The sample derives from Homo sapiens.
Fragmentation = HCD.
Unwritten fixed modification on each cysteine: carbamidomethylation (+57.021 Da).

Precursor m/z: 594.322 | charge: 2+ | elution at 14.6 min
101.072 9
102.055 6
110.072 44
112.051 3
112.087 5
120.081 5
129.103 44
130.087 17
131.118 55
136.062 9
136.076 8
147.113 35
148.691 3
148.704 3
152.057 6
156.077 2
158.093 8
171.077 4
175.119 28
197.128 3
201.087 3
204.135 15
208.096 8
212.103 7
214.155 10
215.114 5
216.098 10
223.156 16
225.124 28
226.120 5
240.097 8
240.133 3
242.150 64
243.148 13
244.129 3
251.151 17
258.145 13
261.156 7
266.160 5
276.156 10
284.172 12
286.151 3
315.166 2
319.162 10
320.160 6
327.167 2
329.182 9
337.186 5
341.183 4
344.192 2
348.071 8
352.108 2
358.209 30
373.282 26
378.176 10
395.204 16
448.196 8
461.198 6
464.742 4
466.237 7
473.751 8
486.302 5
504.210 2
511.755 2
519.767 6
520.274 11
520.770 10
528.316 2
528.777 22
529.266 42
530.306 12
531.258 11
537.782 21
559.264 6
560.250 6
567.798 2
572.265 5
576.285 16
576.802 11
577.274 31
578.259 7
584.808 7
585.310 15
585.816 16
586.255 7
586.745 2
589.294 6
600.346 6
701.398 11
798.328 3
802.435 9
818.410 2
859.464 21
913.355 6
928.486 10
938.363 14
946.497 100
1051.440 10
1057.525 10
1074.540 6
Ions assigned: 147.113 -> y1; 261.156 -> y2; 358.209 -> y3; 486.302 -> y4; 600.346 -> y5; 701.398 -> y6; 802.435 -> y7; 859.464 -> y8; 946.497 -> y9; 473.751 -> y9^2; 537.782 -> y10^2; 242.150 -> b2; 329.182 -> b3; 129.103 -> y1-18; 130.087 -> y1-17; 244.129 -> y2-17; 341.183 -> y3-17; 928.486 -> y9-18; 464.742 -> y9-18^2; 1057.525 -> y10-17; 528.777 -> y10-18^2; 529.266 -> y10-17^2; 225.124 -> b2-17; 214.155 -> a2; 212.103 -> internal PN; 216.098 -> internal QS; 344.192 -> internal TNK; 101.072 -> imm. Q
Leading candidate: IQSGTTNKPNK (firm, 99%)
Modifications: none; Matched intensity: 45%; Neutral mass: 1186.629 Da; Order not fixed by the main ion series: none